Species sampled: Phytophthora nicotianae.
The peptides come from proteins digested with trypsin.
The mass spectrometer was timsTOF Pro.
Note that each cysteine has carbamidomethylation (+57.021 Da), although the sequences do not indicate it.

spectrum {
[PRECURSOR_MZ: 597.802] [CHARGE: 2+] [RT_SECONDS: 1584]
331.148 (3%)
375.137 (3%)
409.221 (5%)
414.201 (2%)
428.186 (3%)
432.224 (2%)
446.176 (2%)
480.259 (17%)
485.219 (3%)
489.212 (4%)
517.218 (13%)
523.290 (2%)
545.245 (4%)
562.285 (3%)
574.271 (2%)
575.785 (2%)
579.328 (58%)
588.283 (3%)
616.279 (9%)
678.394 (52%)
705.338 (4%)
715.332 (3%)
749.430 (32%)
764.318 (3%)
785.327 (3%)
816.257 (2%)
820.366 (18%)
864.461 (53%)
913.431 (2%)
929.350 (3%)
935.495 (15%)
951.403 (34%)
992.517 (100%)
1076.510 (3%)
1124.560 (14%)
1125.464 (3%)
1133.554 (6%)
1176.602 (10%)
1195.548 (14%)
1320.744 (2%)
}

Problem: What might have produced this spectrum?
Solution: AMGADAVVAFSR
Estimated confidence: 99%

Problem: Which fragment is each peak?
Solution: 331.148 -> b4; 375.137 -> MGAD internal; 409.221 -> y3; 446.176 -> b5; 480.259 -> y4; 562.285 -> y11 2+; 579.328 -> y5; 588.283 -> a7; 616.279 -> b7; 678.394 -> y6; 749.430 -> y7; 864.461 -> y8; 935.495 -> y9; 992.517 -> y10

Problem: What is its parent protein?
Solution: Enoyl reductase (ER) domain-containing protein (L914_20713, W2M8E7), residues 206 to 217; it is shared, with other genes numbering 10.

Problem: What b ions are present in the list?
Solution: b4, b5 and b7.